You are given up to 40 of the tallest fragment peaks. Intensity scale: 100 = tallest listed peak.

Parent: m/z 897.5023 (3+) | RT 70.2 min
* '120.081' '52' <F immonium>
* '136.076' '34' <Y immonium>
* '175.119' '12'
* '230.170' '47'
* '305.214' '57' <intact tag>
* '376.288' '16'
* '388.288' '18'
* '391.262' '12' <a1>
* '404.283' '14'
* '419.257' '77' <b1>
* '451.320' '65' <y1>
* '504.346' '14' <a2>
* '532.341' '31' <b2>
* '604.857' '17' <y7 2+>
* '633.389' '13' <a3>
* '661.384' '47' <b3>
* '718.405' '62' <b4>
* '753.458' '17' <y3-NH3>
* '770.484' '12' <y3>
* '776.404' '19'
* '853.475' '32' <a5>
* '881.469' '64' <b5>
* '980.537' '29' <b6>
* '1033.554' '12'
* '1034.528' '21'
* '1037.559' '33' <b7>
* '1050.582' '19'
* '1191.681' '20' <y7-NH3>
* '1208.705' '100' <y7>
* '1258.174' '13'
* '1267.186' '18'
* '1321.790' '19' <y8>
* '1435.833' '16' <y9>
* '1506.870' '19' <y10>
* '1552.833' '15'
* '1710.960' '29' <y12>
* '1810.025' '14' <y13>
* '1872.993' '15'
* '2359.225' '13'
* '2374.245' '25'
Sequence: [TMTpro]-NLEGYVGFANLPNQVYRK[TMTpro], almost certain, 99%
Formula: C111[13C]14H194N28[15N]4O33
Monoisotopic mass: 2689.4837 Da
Precursor error: +0.5 ppm
Bonds covered: 13 of 17
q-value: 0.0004
Residues whose order the peaks leave open: P12-V15, Y16-R17

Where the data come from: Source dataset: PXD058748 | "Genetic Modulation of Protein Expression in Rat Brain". Source species: Rattus norvegicus. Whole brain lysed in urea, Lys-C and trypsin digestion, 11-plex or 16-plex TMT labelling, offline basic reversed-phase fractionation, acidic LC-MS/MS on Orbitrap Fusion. Experimental condition: material: whole brain. The proteins underwent trypsin digestion. Note that the data were acquired on Orbitrap Fusion with HCD fragmentation.